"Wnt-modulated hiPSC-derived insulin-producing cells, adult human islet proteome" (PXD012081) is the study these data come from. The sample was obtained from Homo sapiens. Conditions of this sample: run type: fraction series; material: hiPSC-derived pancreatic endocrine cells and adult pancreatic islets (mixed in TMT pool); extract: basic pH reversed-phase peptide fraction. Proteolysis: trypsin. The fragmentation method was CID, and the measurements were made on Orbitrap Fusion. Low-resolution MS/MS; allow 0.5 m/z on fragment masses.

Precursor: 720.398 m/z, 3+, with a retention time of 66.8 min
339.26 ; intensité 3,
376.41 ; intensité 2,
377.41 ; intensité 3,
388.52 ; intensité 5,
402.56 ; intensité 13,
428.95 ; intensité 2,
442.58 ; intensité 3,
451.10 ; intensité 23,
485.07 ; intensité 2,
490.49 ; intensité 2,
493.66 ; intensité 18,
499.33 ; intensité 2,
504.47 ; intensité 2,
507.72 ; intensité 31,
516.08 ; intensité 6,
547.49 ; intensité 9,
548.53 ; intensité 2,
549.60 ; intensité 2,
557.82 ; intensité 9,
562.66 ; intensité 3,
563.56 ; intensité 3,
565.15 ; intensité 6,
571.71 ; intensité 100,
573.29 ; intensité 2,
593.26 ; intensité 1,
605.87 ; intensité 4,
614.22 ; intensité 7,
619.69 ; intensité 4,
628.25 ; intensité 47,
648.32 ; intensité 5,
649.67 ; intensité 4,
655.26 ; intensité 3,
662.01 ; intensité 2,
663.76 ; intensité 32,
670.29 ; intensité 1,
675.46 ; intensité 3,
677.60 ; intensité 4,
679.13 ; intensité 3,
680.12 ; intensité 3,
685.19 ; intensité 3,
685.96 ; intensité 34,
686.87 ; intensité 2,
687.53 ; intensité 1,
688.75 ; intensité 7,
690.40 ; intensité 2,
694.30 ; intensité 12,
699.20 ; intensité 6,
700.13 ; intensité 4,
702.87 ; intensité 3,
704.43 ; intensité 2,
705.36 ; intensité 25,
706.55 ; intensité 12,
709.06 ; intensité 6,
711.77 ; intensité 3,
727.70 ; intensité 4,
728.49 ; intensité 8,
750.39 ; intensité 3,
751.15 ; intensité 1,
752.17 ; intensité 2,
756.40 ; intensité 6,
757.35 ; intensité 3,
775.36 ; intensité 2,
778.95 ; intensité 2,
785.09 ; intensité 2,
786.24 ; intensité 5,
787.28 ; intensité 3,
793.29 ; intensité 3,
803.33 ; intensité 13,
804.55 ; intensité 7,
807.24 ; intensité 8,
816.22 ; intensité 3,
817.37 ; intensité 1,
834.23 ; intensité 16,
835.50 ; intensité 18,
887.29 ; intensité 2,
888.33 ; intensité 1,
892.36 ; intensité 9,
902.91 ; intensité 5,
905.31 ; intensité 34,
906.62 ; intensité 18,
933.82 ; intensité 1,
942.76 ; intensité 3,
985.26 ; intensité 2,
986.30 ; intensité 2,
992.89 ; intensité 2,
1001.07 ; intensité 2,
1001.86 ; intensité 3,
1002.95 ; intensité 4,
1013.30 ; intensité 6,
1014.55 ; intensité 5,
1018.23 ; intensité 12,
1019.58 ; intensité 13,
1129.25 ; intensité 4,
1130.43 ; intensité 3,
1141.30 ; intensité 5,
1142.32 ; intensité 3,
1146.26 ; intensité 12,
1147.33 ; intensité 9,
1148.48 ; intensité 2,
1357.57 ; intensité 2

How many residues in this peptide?
A total of 18 residues.

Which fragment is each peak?
402.56 -> b5 2+; 451.10 -> b6 2+; 507.72 -> b7 2+; 571.71 -> b8 2+; 628.25 -> b9 2+; 648.32 -> y6; 663.76 -> b10 2+; 705.36 -> y7; 706.55 -> y7 13C; 756.40 -> b12 2+; 786.24 -> b5-NH3; 787.28 -> b5-NH3 13C; 803.33 -> b5; 834.23 -> y8; 835.50 -> b14 2+; 892.36 -> b15 2+; 905.31 -> y9; 992.89 -> b17 2+; 1013.30 -> b7; 1018.23 -> y10; 1146.26 -> y11; 1147.33 -> y11 13C

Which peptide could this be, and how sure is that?
(+229.16)-RASMQPIQIAEGTGITTR
Match confidence: high